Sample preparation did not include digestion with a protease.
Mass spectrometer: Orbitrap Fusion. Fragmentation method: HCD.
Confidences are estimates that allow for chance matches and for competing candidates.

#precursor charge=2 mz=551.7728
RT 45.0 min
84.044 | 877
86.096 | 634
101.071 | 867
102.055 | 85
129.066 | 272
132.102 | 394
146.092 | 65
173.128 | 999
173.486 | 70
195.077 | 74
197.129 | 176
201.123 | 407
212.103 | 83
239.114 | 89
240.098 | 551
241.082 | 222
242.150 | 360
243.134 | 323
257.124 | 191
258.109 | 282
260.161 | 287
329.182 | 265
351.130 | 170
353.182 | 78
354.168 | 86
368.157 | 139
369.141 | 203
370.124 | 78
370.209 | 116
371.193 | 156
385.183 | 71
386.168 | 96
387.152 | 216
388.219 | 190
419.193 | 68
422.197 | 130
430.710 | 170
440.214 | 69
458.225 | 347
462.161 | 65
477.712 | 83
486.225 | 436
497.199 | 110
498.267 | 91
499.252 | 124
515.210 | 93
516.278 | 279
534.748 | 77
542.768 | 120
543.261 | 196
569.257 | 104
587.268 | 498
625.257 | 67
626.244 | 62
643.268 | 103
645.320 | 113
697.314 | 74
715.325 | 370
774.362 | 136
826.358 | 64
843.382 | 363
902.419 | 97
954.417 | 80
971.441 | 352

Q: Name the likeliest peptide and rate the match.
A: SLQEEQQQL
Confidence: 0.99
Not ruled out: none close

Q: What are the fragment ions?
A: immonium E-H2O (84.044), immonium L/I (86.096), immonium Q (101.071), immonium E (102.055), y1 (132.102), a2 (173.128), b2 (201.123), int(QE-H2O) (240.098), y2-H2O (242.150), y2-NH3 (243.134), int(QQ) (257.124), int(QE) (258.109), y2 (260.161), b3 (329.182), int(EQQ-H2O) (368.157), int(QEE-H2O) (369.141), y3-H2O (370.209), y3-NH3 (371.193), int(QQQ) (385.183), int(EQQ) (386.168), int(QEE) (387.152), y3 (388.219), b4-H2O (440.214), b4 (458.225), y4-H2O (498.267), y4-NH3 (499.252), int(QEEQ) (515.210), y4 (516.278), prec-H2O 2+ (542.768), prec-NH3 2+ (543.261), b5-H2O (569.257), b5 (587.268), y5 (645.320), b6-H2O (697.314), b6 (715.325), y6 (774.362), b7-NH3 (826.358), b7 (843.382), y7 (902.419), b8-NH3 (954.417), b8 (971.441)

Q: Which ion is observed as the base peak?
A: The peak at m/z 173.128 is assigned to a2, which represents the first 2 residues (SL), charge 1+, minus CO.

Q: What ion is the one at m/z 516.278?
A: m/z 516.278 = y4; the last 4 residues (QQQL), charge 1+.